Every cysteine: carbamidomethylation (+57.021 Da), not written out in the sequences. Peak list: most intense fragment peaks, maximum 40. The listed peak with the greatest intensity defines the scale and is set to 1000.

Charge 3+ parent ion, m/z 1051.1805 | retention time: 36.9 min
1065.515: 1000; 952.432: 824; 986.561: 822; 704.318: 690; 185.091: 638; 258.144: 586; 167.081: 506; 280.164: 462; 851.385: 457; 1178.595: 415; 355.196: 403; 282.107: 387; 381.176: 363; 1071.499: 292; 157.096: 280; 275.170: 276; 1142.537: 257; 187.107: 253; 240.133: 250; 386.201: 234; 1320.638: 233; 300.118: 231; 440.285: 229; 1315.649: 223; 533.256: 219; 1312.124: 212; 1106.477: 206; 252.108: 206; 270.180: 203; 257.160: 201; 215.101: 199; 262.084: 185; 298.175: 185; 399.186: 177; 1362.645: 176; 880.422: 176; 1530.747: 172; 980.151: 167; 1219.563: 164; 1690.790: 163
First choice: VDPSIGLSVAAHNSLCTNHILTFGNEEQK
How sure: 0.99
Formula: C135H215N39O46S | Theoretical neutral mass: 3150.5404 Da | Share of listed intensity explained: 82% | Backbone bonds with an ion: 15 of 28 | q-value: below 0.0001 | From protein: Cyclohex-1-ene-1-carbonyl-CoA dehydrogenase (Fjoh_1932, A5FIK9) | Residues: 79-107 | Taxon: Flavobacterium johnsoniae | Observed mass: 3150.520 Da | Order not fixed by the main ion series: V1-D2, P3-S4, G6-V9, H12-L15, T17-N18, G24-N25, Q28-K29
Identified fragments: 157.10 [int PS-CO], 167.08 [int PS-H2O], 185.09 [int PS], 187.11 [a2], 215.10 [b2], 252.11 [int HN], 257.16 [y2-H2O], 258.14 [y2-NH3], 262.08 [int CT], 275.17 [y2], 280.16 [int PSI-H2O], 282.11 [int DPS-H2O], 298.18 [int PSI], 300.12 [int DPS], 355.20 [int PSIG], 381.18 [b4-H2O], 386.20 [y3-H2O], 399.19 [b4], 533.26 [y4], 704.32 [y6], 851.39 [y7], 952.43 [y8], 1065.52 [y9], 1071.50 [y18^2], 1142.54 [y20^2], 1178.60 [y10], 1312.12 [y24-NH3^2], 1315.65 [y11], 1320.64 [y24^2], 1530.75 [y13], 1690.79 [y14]

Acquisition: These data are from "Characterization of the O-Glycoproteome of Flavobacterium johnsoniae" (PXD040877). The sample was sourced from Flavobacterium johnsoniae UW101. Conditions of this sample: strain: UW101; material: soluble fraction; extract: SDS-PAGE gel bands, trypsin digest. The digesting enzyme was trypsin. These spectra were measured on Orbitrap Fusion Lumos.